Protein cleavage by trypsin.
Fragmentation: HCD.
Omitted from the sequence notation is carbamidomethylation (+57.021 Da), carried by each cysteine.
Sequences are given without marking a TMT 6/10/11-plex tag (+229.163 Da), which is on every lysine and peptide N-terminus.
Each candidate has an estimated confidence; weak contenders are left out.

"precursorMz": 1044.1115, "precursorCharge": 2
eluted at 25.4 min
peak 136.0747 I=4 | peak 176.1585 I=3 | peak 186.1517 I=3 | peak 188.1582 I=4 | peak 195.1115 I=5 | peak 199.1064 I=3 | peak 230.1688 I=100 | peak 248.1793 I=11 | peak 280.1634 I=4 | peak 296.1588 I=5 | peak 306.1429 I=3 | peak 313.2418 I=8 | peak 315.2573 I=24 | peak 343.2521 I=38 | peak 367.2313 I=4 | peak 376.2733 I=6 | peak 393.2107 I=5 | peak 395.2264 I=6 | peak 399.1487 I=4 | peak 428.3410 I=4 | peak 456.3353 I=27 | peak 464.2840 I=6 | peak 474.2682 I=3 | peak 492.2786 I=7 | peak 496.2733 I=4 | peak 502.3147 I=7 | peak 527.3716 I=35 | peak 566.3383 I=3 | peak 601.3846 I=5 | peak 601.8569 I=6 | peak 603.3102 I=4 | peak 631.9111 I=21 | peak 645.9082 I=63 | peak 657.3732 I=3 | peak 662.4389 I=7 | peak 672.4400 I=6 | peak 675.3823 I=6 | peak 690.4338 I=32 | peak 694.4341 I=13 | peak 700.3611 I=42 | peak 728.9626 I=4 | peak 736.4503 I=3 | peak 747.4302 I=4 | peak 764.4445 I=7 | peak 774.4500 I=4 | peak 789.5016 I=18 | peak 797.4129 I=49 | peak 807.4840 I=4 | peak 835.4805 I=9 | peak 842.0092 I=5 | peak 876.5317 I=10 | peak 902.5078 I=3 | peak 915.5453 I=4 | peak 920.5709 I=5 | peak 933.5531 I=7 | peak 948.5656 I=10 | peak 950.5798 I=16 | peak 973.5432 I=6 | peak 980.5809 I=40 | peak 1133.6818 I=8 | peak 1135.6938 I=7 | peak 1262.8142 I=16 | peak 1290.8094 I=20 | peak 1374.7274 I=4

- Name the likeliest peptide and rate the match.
  IIAYVSGKPPPTVTW
Confidence: confident

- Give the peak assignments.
  230.17  cleaved tag
645.91  b8^2+
797.41  y7
700.36  y6
343.25  b1
527.37  b3
690.43  b4
456.34  b2
315.26  a1
1290.81  b8
789.50  b5
1262.81  a8
694.43  b9^2+
876.53  b6
502.31  SGK internal
492.28  PPPTV internal
662.44  a4
933.55  b7
395.23  PPTV internal
601.38  VSGK internal
195.11  PP internal
842.01  b12^2+
393.21  PPPT internal
296.16  PPT internal
603.31  y5
136.07  immonium Y
428.34  a2
915.55  b7-H2O
496.27  PPTVT internal
306.14  y2
199.11  PT internal

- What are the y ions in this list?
  y2, y5, y6 and y7.

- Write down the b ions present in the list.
  b1, b2, b3, b4, b5, b6, b7, b8, b9 and b12.

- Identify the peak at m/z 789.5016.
  The peak at m/z 789.5016 belongs to b5, i.e. the first 5 residues (IIAYV), charge 1+.

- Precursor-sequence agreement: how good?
  Using the theoretical m/z of 1044.1189, one obtains an error of -7.1 ppm.